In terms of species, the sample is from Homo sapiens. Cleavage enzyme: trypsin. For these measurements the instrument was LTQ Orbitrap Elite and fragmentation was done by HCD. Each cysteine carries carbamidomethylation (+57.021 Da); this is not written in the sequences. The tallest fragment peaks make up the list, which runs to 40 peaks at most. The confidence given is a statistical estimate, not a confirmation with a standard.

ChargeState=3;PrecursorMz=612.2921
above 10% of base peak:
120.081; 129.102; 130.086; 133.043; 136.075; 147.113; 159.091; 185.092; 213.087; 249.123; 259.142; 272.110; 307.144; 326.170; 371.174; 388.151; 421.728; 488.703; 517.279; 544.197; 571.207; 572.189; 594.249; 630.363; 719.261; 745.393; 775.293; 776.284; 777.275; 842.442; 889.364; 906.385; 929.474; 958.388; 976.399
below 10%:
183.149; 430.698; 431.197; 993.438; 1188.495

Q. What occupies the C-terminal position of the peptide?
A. K = lysine.

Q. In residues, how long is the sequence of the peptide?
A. Length: 15 residues.

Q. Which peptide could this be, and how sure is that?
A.
1. QCYHFGLSPDLPICK, probability 99%

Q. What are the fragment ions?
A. {"y1": 147.113, "y2": 307.144, "y4": 517.279, "y4²⁺": 259.142, "y5": 630.363, "y6": 745.393, "y7": 842.442, "y7²⁺": 421.728, "y8": 929.474, "b7": 906.385, "b8": 993.438, "y1-H2O": 129.102, "y1-NH3": 130.086, "b4-H2O": 571.207, "b4-NH3": 572.189, "b5-NH3": 719.261, "b6-H2O": 775.293, "b6-NH3": 776.284, "b6-H2O²⁺": 388.151, "b7-NH3": 889.364, "b8-NH3": 976.399, "b8-NH3²⁺": 488.703, "b10-NH3": 1188.495, "b10-H2O²⁺": 594.249, "internal-SP": 185.092, "internal-PD": 213.087, "internal-PDL": 326.170, "internal-PIC": 371.174, "imm(F)": 120.081, "imm(C(cam))": 133.043, "imm(Y)": 136.075}